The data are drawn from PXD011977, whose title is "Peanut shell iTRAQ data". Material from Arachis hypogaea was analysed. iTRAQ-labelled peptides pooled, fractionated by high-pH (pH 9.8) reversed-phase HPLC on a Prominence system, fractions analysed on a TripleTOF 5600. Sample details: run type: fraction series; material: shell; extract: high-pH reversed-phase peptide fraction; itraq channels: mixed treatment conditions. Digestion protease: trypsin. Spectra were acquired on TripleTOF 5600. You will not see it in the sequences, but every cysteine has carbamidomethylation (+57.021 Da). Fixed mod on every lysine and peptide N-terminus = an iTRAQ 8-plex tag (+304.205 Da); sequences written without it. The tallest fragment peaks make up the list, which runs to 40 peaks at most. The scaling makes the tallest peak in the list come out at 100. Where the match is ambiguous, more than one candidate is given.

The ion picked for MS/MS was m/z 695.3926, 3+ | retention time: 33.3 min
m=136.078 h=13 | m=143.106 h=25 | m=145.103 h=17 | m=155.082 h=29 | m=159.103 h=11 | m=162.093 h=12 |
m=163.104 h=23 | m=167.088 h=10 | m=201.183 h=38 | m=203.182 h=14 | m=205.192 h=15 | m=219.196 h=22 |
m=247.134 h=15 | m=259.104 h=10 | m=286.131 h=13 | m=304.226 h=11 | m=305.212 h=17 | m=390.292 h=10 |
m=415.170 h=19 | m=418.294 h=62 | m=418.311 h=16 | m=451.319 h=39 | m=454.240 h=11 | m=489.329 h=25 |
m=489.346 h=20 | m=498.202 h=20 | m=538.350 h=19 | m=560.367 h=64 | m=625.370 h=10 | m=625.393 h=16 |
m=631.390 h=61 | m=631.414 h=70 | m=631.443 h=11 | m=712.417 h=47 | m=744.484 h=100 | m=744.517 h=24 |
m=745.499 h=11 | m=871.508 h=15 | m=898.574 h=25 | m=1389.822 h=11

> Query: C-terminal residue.
It is lysine (K).

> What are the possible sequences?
{"IAAALPGMETLSSSK": 0.99}

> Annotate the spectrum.
744.484 → b5
631.414 → b4
560.367 → b3
418.294 → b1
712.417 → y4
451.319 → y1
155.082 → int PG
489.329 → b2
898.574 → b7
538.350 → y2
305.212 → intact tag
625.393 → y3